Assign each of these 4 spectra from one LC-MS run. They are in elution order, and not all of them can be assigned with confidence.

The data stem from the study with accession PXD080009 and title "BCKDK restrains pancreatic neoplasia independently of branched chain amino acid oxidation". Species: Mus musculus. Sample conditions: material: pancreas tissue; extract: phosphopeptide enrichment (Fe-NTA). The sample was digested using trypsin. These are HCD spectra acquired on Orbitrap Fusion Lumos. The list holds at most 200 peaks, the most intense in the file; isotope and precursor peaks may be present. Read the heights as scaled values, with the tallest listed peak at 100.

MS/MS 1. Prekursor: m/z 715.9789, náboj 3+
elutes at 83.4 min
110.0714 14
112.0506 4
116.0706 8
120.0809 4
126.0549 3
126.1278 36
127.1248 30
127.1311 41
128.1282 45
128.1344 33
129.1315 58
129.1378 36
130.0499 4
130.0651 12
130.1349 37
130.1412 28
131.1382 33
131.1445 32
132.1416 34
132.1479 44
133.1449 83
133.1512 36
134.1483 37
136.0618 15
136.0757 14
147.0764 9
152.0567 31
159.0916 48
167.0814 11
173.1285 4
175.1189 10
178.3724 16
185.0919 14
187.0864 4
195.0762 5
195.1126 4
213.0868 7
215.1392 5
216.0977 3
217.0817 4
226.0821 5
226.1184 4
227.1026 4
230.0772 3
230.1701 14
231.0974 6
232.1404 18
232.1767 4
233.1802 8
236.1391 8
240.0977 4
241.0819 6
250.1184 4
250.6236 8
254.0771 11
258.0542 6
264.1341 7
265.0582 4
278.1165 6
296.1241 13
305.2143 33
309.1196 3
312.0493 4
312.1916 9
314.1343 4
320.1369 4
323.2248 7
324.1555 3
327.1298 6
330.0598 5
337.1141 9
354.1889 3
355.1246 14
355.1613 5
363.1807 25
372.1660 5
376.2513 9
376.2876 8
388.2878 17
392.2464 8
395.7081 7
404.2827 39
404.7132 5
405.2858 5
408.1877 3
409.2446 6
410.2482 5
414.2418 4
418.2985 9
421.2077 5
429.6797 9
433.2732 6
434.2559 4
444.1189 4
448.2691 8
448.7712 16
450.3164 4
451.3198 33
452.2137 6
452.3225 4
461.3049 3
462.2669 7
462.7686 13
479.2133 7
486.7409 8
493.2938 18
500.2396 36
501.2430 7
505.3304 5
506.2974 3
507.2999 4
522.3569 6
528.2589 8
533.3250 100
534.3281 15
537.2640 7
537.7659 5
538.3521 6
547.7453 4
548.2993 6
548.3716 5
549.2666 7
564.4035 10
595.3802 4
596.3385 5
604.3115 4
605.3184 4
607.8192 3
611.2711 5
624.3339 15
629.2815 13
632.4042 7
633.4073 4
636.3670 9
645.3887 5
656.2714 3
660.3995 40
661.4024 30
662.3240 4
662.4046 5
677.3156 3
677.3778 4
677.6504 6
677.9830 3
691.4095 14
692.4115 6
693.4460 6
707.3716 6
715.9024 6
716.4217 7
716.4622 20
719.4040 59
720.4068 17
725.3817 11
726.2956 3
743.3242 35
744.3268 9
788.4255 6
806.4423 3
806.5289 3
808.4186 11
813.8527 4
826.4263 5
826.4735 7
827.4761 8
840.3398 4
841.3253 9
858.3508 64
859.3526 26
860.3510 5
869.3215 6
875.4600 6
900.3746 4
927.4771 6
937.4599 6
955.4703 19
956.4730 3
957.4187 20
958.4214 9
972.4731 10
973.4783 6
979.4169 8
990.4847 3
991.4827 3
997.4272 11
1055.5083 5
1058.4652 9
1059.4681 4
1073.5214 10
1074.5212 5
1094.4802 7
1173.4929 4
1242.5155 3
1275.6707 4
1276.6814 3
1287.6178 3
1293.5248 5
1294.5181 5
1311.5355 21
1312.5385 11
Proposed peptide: (tmtpro)-VEWSS(ph)DTVDNEHMGR (uncertain, 55%); or (tmtpro)-VEWS(ph)SDTVDNEHMGR (uncertain, 40%)
Localization is not certain.
What each peak is for the first candidate:
110.0714: immonium H
126.1278: reporter ion
127.1248: reporter ion
127.1311: reporter ion
128.1282: reporter ion
128.1344: reporter ion
129.1315: reporter ion
129.1378: reporter ion
130.1349: reporter ion
130.1412: reporter ion
131.1382: reporter ion
131.1445: reporter ion
132.1416: reporter ion
132.1479: reporter ion
133.1449: reporter ion
133.1512: reporter ion
134.1483: reporter ion
159.0916: immonium W
175.1189: y1
217.0817: int DT
230.0772: int DN
232.1404: y2
250.6236: y4 2+
305.2143: whole tag
363.1807: y3
372.1660: y6 2+
376.2876: a1
404.2827: b1
405.2858: b1 isotope
429.6797: y7 2+
479.2133: y8 2+
500.2396: y4
501.2430: y4 isotope
505.3304: a2
533.3250: b2
534.3281: b2 isotope
611.2711: y5-H2O
629.2815: y5
691.4095: a3
692.4115: a3 isotope
719.4040: b3
720.4068: b3 isotope
726.2956: y6-NH3
743.3242: y6
744.3268: y6 isotope
788.4255: b4-H2O
806.4423: b4
840.3398: y7-H2O
841.3253: y7-NH3
858.3508: y7
859.3526: y7 isotope
860.3510: y7 2nd isotope
875.4600: b5-H3PO4
957.4187: y8
958.4214: y8 isotope
990.4847: b6-H3PO4
991.4827: b6-H3PO4 isotope
1058.4652: y9
1059.4681: y9 isotope
1173.4929: y10
1242.5155: y11-H3PO4

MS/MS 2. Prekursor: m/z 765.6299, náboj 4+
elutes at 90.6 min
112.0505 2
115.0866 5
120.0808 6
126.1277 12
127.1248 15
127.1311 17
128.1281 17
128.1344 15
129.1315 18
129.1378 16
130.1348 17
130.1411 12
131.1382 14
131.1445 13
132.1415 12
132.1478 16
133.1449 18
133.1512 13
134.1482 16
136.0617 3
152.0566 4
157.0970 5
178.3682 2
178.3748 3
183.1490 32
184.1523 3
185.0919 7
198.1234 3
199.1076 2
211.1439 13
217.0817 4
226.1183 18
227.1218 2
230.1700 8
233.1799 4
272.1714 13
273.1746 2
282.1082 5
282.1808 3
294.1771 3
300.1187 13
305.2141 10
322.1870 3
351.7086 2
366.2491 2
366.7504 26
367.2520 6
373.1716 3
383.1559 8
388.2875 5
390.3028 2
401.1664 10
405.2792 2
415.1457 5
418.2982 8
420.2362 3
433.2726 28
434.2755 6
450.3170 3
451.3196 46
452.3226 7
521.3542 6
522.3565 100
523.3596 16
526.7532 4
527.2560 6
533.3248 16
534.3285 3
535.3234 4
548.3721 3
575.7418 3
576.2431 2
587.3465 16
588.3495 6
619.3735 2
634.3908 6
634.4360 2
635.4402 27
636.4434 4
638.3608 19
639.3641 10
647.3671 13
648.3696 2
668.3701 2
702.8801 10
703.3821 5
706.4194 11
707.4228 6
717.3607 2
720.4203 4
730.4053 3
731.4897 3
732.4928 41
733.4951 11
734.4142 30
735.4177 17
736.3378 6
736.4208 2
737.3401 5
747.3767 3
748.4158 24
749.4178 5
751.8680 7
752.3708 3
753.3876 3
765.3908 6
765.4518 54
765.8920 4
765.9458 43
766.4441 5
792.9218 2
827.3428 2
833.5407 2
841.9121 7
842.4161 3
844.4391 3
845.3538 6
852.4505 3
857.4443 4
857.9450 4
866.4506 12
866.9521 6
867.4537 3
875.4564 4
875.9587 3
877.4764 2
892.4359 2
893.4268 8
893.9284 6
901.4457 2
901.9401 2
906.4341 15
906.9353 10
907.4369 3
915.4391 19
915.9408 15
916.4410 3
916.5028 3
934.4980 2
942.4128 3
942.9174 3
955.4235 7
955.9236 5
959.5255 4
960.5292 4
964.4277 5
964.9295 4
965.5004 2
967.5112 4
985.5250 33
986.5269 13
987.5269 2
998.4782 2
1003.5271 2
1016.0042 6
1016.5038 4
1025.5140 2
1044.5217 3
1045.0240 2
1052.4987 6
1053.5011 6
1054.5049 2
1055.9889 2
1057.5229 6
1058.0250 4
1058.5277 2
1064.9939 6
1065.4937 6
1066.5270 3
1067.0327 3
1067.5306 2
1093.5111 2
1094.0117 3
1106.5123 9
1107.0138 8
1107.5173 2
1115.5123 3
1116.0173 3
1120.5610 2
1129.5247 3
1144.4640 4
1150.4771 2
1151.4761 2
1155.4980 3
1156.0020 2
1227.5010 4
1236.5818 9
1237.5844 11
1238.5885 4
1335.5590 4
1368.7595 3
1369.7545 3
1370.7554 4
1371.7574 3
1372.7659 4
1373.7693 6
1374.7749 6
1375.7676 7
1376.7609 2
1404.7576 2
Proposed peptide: (tmtpro)-LDNTPAS(ph)PPRS(ph)PTEPSDTPIAK(tmtpro) (favoured, 75%); or (tmtpro)-LDNTPAS(ph)PPRSPT(ph)EPSDTPIAK(tmtpro) (outside chance, 15%)
Localization is not certain.
What each peak is for the first candidate:
126.1277: reporter ion
127.1248: reporter ion
127.1311: reporter ion
128.1281: reporter ion
128.1344: reporter ion
129.1315: reporter ion
129.1378: reporter ion
130.1348: reporter ion
130.1411: reporter ion
131.1382: reporter ion
131.1445: reporter ion
132.1415: reporter ion
132.1478: reporter ion
133.1449: reporter ion
133.1512: reporter ion
134.1482: reporter ion
157.0970: int PS-CO
183.1490: int PI-CO
184.1523: int PI-CO isotope
185.0919: int PS
199.1076: int TP
211.1439: int PI
217.0817: int DT
282.1082: int PSD-H2O
282.1808: int PIA
300.1187: int PSD
305.2141: whole tag
366.7504: y4 2+
367.2520: y4 2+ isotope
390.3028: a1
401.1664: int PSDT
418.2982: b1
451.3196: y1
452.3226: y1 isotope
522.3565: y2
523.3596: y2 isotope
533.3248: b2
534.3285: b2 isotope
619.3735: a3
635.4402: y3
636.4434: y3 isotope
647.3671: b3
648.3696: b3 isotope
668.3701: b10-H3PO4 2+
717.3607: b10 2+
720.4203: a4
730.4053: y11 2+
732.4928: y4
733.4951: y4 isotope
748.4158: b4
749.4178: b4 isotope
751.8680: b11-H3PO4 2+
752.3708: b11-H3PO4 2+ isotope
833.5407: y5
915.4391: b14-H3PO4 2+
915.9408: b14-H3PO4 2+ isotope
916.4410: b14-H3PO4 2+ 2nd isotope
916.5028: b6
955.4235: b14-H2O 2+
955.9236: b14-H2O 2+ isotope
964.4277: b14 2+
964.9295: b14 2+ isotope
985.5250: b7-H3PO4
986.5269: b7-H3PO4 isotope
987.5269: b7-H3PO4 2nd isotope
1064.9939: b17-H3PO4 2+
1065.4937: b17-H3PO4 2+ isotope
1115.5123: b18-H3PO4 2+
1116.0173: b18-H3PO4 2+ isotope
1155.4980: b18-H2O 2+
1156.0020: b18-H2O 2+ isotope

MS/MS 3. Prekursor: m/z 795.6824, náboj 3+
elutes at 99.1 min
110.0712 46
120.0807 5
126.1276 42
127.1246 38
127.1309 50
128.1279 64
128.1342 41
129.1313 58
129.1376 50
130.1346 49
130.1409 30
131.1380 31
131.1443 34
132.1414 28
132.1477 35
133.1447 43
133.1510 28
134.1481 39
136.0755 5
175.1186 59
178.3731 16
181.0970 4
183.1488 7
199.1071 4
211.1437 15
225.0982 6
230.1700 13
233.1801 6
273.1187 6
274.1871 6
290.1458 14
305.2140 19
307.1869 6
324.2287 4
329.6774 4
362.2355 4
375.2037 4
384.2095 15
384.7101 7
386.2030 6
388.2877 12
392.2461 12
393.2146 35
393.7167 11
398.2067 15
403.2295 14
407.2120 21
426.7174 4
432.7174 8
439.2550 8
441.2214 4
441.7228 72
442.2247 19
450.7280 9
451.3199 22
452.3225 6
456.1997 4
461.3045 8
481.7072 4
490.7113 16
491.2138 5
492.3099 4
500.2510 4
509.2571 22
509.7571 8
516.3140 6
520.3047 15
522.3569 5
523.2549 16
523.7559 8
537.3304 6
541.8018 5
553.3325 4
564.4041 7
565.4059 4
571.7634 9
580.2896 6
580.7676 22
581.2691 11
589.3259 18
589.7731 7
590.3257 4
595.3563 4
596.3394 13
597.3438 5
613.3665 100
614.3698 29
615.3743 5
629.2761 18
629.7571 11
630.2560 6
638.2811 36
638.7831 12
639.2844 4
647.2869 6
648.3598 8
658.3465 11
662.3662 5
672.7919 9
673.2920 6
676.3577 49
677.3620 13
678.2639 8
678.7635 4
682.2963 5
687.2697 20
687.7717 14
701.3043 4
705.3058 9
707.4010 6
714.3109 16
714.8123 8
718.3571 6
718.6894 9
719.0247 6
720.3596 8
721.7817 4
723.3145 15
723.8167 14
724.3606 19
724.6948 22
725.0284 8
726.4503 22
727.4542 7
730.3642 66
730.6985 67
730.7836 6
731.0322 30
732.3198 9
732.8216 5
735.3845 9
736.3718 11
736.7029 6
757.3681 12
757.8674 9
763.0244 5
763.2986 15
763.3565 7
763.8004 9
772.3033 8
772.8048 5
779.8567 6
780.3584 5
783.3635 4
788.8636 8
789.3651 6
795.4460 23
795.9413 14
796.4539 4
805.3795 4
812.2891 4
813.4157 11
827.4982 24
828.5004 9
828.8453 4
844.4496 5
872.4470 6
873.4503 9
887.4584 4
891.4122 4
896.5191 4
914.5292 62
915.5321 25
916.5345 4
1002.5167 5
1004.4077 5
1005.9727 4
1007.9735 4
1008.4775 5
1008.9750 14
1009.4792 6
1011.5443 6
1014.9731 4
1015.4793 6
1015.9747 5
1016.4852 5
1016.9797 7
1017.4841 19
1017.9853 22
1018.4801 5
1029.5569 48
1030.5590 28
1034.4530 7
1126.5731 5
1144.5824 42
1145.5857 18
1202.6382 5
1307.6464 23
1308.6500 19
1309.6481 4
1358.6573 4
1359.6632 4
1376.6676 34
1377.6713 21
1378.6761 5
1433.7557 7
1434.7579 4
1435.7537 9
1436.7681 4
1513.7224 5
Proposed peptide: (tmtpro)-SQS(ph)SHS(ph)YDDSTLPLIDR (probable, 85%); or (tmtpro)-SQSS(ph)HS(ph)YDDSTLPLIDR (outside chance, 15%)
Localization is not certain.
What each peak is for the first candidate:
110.0712: immonium H
126.1276: reporter ion
127.1246: reporter ion
127.1309: reporter ion
128.1279: reporter ion
128.1342: reporter ion
129.1313: reporter ion
129.1376: reporter ion
130.1346: reporter ion
130.1409: reporter ion
131.1380: reporter ion
131.1443: reporter ion
132.1414: reporter ion
132.1477: reporter ion
133.1447: reporter ion
133.1510: reporter ion
134.1481: reporter ion
136.0755: immonium Y
175.1186: y1
183.1488: int LP-CO
211.1437: int LP
225.0982: int SH
273.1187: y2-NH3
290.1458: y2
305.2140: whole tag
307.1869: y5 2+
324.2287: int LPL
386.2030: y3-NH3
392.2461: b1
403.2295: y3
407.2120: b5-H3PO4 2+
439.2550: int PLID
456.1997: b5 2+
490.7113: b6-H3PO4 2+
491.2138: b6-H3PO4 2+ isotope
492.3099: a2
516.3140: y4
520.3047: b2
589.3259: b3-H3PO4
590.3257: b3-H3PO4 isotope
595.3563: y5-H2O
596.3394: y5-NH3
597.3438: y5-NH3 isotope
613.3665: y5
614.3698: y5 isotope
615.3743: y5 2nd isotope
629.7571: b8-H3PO4 2+
630.2560: b8-H3PO4 2+ isotope
676.3577: b4-H3PO4
677.3620: b4-H3PO4 isotope
687.2697: b9-H3PO4 2+
687.7717: b9-H3PO4 2+ isotope
726.4503: y6
727.4542: y6 isotope
730.7836: b10-H3PO4 2+
757.3681: y13-H3PO4 2+
757.8674: y13-H3PO4 2+ isotope
763.0244: prec-H3PO4 3+
763.3565: prec-H3PO4 3+ isotope
813.4157: b5-H3PO4
827.4982: y7
828.5004: y7 isotope
896.5191: y8-H2O
914.5292: y8
915.5321: y8 isotope
916.5345: y8 2nd isotope
1011.5443: y9-H2O
1029.5569: y9
1030.5590: y9 isotope
1126.5731: y10-H2O
1144.5824: y10
1145.5857: y10 isotope
1307.6464: y11
1308.6500: y11 isotope
1309.6481: y11 2nd isotope
1376.6676: y12-H3PO4
1377.6713: y12-H3PO4 isotope
1378.6761: y12-H3PO4 2nd isotope
1513.7224: y13-H3PO4

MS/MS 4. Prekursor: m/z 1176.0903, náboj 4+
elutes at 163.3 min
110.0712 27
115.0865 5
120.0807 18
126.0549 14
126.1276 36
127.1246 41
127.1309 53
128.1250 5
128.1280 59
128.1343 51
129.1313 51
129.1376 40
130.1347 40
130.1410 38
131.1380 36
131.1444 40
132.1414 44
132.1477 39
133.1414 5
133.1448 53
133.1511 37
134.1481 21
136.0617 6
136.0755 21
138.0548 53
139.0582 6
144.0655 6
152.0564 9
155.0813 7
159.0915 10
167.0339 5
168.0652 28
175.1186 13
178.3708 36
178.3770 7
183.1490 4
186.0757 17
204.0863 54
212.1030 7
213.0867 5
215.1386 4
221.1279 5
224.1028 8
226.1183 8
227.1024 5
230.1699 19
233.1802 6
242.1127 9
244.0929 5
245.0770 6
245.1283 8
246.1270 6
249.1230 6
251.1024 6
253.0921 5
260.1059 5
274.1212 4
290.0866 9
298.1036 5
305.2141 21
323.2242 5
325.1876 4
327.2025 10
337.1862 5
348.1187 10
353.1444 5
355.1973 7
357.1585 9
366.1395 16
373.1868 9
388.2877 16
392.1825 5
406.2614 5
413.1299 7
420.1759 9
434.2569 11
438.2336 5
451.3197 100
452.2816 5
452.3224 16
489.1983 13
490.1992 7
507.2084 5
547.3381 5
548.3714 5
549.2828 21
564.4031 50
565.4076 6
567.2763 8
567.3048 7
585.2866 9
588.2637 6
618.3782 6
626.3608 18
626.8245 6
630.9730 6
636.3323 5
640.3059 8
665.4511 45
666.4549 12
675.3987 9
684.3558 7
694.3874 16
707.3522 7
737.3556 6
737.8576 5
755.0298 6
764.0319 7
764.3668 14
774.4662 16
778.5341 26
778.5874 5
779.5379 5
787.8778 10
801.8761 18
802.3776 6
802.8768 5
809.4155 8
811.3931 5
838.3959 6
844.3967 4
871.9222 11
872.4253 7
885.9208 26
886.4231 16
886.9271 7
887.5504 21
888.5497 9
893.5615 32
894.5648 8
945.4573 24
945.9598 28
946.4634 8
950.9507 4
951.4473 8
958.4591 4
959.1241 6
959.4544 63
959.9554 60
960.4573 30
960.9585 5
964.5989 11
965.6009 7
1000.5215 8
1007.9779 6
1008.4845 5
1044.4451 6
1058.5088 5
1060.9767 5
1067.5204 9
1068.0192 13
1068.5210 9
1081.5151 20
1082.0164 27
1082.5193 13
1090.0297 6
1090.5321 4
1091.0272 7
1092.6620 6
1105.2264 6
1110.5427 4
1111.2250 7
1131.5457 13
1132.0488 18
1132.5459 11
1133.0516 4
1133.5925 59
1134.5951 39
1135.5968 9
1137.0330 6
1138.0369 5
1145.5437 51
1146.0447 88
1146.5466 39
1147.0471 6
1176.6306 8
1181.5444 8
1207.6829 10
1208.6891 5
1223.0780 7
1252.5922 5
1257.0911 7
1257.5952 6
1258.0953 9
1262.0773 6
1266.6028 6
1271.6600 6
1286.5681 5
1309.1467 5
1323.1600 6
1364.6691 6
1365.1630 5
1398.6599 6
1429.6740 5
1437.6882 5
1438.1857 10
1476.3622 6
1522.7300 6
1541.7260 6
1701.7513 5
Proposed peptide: (tmtpro)-EDGTWGTEHREPAFPFQPGSITEVC(cam)ITFDQADLTIK(tmtpro) (secure, 98%)
What each peak is:
110.0712: immonium H
120.0807: immonium F
126.1276: reporter ion
127.1246: reporter ion
127.1309: reporter ion
128.1250: reporter ion
128.1280: reporter ion
128.1343: reporter ion
129.1313: reporter ion
129.1376: reporter ion
130.1347: reporter ion
130.1410: reporter ion
131.1380: reporter ion
131.1444: reporter ion
132.1414: reporter ion
132.1477: reporter ion
133.1414: reporter ion
133.1448: reporter ion
133.1511: reporter ion
134.1481: reporter ion
159.0915: immonium W
224.1028: int PGS-H2O
242.1127: int PGS
305.2141: whole tag
355.1973: int PGSI
373.1868: int PFQ
406.2614: a1
434.2569: b1
451.3197: y1
452.3224: y1 isotope
490.1992: int TEVC(cam)
549.2828: b2
564.4031: y2
565.4076: y2 isotope
567.2763: b12 3+
585.2866: int PGSITE
665.4511: y3
666.4549: y3 isotope
707.3522: b4
737.3556: b10 2+
737.8576: b10 2+ isotope
764.0319: b17 3+
764.3668: b17 3+ isotope
778.5341: y4
779.5379: y4 isotope
801.8761: b11 2+
802.3776: b11 2+ isotope
802.8768: b11 2+ 2nd isotope
844.3967: b20 3+
885.9208: b13 2+
886.4231: b13 2+ isotope
886.9271: b13 2+ 2nd isotope
893.5615: y5
894.5648: y5 isotope
959.4544: b14 2+
959.9554: b14 2+ isotope
960.4573: b14 2+ 2nd isotope
960.9585: b14 2+ 3rd isotope
964.5989: y6
965.6009: y6 isotope
1007.9779: b15 2+
1008.4845: b15 2+ isotope
1081.5151: b16 2+
1082.0164: b16 2+ isotope
1082.5193: b16 2+ 2nd isotope
1092.6620: y7
1137.0330: b17-NH3 2+
1145.5437: b17 2+
1146.0447: b17 2+ isotope
1146.5466: b17 2+ 2nd isotope
1147.0471: b17 2+ 3rd isotope
1207.6829: y8
1208.6891: y8 isotope
1257.0911: b20-H2O 2+
1257.5952: b20-H2O 2+ isotope
1258.0953: b20-H2O 2+ 2nd isotope
1437.6882: b23 2+
1438.1857: b23 2+ isotope